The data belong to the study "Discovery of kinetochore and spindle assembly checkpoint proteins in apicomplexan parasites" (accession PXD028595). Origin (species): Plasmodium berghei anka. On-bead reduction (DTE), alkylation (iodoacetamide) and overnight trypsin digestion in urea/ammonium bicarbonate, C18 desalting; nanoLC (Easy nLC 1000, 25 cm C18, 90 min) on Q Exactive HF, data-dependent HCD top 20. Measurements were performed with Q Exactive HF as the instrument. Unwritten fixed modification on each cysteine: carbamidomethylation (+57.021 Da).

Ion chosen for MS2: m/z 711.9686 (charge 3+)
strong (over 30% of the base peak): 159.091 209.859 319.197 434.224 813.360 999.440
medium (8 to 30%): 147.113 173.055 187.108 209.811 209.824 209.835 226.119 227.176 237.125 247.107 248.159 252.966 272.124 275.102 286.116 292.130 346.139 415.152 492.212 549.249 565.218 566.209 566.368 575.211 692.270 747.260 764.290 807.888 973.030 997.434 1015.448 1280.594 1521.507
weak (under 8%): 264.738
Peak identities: none made
Candidates, best first: unknown
Measured neutral mass: 2132.884 Da